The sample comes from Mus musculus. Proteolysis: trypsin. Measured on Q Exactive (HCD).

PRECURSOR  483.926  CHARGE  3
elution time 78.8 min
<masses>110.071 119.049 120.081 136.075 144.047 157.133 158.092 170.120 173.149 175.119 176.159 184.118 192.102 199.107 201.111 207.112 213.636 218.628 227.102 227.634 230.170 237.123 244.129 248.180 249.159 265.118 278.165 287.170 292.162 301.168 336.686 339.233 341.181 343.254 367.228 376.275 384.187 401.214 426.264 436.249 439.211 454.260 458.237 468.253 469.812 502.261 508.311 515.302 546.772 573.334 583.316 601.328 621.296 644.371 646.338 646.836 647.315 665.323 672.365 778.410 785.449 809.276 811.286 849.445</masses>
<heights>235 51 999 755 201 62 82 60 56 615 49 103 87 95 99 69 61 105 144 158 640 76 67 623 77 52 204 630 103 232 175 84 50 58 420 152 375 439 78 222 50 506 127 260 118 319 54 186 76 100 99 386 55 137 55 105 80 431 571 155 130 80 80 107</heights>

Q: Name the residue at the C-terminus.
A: R (arginine).

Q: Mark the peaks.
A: y1 +R 175.12; y3 +PE 401.21; y3²⁺ 201.11; y4 +T 502.26; y5 +Y 665.32; y6 +L 778.41; y7 +A 849.45; b1 +[TMT6plex]-H 367.23; b1²⁺ 184.12; b2 +S 454.26; b2²⁺ 227.63; b3 +F 601.33; b3²⁺ 301.17; b4 +A 672.37; b4²⁺ 336.69; b5 +L 785.45; y1-NH3 158.09; y3-NH3 384.19; y5-H2O 647.32; b2-H2O 436.25; b2-H2O²⁺ 218.63; b3-H2O 583.32; b3-H2O²⁺ 292.16; a1 339.23; a2 426.26; a3 573.33; a4 644.37; internal-TP 199.11; internal-PE 227.10; internal-YT-CO 237.12; internal-YT 265.12; Imm-H 110.07; Imm-F 120.08; Imm-Y 136.08; intact tag 230.17

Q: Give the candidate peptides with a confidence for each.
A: [TMT6plex]-HSFALYTPER, firm

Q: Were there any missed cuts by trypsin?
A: It has none.

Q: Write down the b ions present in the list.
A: b1, b2, b3, b4 and b5.